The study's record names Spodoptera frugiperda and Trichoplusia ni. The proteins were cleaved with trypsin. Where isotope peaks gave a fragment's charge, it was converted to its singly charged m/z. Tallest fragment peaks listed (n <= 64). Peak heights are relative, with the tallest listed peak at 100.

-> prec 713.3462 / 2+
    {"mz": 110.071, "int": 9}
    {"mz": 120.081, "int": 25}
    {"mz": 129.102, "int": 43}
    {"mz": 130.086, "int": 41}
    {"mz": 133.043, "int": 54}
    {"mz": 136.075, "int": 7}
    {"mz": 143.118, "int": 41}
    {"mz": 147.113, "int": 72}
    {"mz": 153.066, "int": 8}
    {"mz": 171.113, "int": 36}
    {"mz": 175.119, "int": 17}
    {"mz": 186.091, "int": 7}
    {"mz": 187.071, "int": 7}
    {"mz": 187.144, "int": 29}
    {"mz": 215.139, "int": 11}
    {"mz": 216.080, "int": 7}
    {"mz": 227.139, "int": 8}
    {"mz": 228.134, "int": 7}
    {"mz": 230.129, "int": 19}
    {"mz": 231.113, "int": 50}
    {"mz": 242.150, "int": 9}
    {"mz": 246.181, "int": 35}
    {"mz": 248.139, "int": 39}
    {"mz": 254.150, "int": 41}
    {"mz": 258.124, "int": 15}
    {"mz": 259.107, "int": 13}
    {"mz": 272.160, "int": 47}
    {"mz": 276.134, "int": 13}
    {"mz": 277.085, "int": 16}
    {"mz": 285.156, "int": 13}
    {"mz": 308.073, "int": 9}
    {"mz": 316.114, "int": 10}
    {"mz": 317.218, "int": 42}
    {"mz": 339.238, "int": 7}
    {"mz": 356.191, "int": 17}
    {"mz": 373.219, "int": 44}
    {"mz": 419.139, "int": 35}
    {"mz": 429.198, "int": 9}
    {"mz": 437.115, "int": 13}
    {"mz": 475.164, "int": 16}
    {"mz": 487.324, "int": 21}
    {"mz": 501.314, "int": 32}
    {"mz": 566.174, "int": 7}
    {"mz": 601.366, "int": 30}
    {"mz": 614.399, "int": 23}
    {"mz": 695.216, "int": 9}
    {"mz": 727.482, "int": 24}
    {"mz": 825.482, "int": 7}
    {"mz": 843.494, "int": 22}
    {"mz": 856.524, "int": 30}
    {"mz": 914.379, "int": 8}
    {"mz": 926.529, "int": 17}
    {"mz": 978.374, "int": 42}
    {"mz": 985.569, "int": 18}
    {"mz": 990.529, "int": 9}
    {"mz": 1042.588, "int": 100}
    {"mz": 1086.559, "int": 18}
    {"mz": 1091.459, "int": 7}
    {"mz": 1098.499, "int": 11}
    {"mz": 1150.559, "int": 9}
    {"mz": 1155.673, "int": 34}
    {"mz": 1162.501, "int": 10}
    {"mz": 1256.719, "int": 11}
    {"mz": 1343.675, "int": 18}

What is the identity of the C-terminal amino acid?
K = lysine.

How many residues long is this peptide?
Peptide length = 12 residues.

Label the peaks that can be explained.
imm. F (120.081), y1-H2O (129.102), y1-NH3 (130.086), imm. C(cam) (133.043), y1 (147.113), internal GLA (242.150), y2 (246.181), a2 (248.139), b2-H2O (258.124), b2-NH3 (259.107), b2 (276.134), internal LNG (285.156), y3 (317.218), internal NGLA (356.191), b3-NH3 (419.139), internal C[Carbamidomethyl]M[Oxidation]E (437.115), y5 (487.324), b4-NH3 (566.174), y6 (601.366), b5-NH3 (695.216), y8-H2O (825.482), y8 (843.494), y9-CH4SO (926.529), b8-H2O (978.374), y9 (990.529), y10-CH4SO (1086.559), b9-H2O (1091.459), y10 (1150.559), b10-H2O (1162.501)

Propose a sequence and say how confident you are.
QFC[Carbamidomethyl]M[Oxidation]ELNGLAVK
Confidence: 0.99

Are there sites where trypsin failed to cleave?
No missed sites.

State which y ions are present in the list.
y1, y2, y3, y5, y6, y8, y9 and y10.